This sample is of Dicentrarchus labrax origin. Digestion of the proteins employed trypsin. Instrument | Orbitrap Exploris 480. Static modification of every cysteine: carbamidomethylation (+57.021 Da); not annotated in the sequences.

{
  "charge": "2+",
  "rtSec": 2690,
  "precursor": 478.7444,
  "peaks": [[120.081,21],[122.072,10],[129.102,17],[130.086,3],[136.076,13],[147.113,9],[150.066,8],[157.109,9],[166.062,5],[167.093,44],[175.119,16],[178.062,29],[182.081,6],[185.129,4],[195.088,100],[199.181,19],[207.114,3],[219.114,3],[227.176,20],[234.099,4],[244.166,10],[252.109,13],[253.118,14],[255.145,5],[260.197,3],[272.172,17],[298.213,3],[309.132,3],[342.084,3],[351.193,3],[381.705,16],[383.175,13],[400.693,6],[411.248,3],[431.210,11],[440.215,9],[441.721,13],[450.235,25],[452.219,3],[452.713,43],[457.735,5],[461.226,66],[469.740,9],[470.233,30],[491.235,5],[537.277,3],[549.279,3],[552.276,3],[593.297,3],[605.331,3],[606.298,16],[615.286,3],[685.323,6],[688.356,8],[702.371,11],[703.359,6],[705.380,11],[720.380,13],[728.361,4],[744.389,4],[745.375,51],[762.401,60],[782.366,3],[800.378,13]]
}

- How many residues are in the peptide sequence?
  The peptide is 9 residues long.

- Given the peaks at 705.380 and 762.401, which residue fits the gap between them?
  The interval measures 57.021 and matches glycine (G), residue mass 57.021.

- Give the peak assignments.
  175.12  y1
272.17  y2
705.38  y6
762.40  y7
381.71  y7^2+
450.24  y8^2+
195.09  b2
252.11  b3
309.13  b4
685.32  b7
782.37  b8
157.11  y1-H2O
255.15  y2-NH3
411.25  y3-NH3
688.36  y6-NH3
745.38  y7-NH3
441.72  y8-NH3^2+
234.10  b3-H2O
383.18  b8-NH3^2+
167.09  a2
469.74  prec-H2O^2+
470.23  prec-NH3^2+
136.08  Y immonium

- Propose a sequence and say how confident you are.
  GHGGGYRPR [confident, 99%]